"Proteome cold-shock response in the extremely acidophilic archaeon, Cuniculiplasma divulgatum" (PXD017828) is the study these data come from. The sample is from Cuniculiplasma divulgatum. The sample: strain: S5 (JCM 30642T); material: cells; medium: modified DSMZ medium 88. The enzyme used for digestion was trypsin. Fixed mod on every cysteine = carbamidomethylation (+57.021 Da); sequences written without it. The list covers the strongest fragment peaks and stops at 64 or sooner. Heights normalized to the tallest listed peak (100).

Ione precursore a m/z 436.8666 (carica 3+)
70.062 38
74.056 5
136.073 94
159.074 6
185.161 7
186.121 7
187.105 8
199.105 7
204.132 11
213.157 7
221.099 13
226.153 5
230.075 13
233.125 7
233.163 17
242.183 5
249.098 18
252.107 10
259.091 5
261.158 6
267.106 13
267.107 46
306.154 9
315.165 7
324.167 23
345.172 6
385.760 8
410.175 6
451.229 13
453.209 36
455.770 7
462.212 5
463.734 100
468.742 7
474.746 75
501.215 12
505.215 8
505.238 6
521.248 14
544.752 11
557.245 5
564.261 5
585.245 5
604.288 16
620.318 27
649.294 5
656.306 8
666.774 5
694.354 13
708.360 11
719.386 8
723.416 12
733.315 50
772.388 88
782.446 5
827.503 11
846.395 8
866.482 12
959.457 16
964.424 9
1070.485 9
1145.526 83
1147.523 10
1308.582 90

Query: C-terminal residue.
The residue is lysine (K).

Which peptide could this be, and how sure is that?
YGEGGHFVEEGK (prob. 99%)

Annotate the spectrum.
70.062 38 none
74.056 5 none
136.073 94 imm(Y)
159.074 6 none
185.161 7 none
186.121 7 y2-H2O
187.105 8 y2-NH3
199.105 7 none
204.132 11 y2
213.157 7 none
221.099 13 none
226.153 5 none
230.075 13 none
233.125 7 none
233.163 17 none
242.183 5 none
249.098 18 none
252.107 10 int(GGH)
259.091 5 none
261.158 6 none
267.106 13 none
267.107 46 none
306.154 9 none
315.165 7 y3-H2O
324.167 23 none
345.172 6 none
385.760 8 none
410.175 6 none
451.229 13 none
453.209 36 none
455.770 7 none
462.212 5 y4
463.734 100 none
468.742 7 none
474.746 75 none
501.215 12 none
505.215 8 none
505.238 6 none
521.248 14 none
544.752 11 y10 2+
557.245 5 none
564.261 5 y11-H2O 2+
585.245 5 none
604.288 16 none
620.318 27 none
649.294 5 none
656.306 8 none
666.774 5 none
694.354 13 none
708.360 11 y6
719.386 8 none
723.416 12 none
733.315 50 none
772.388 88 none
782.446 5 none
827.503 11 none
846.395 8 none
866.482 12 none
959.457 16 y9
964.424 9 none
1070.485 9 y10-H2O
1145.526 83 y11
1147.523 10 none
1308.582 90 parent

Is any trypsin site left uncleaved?
No, none.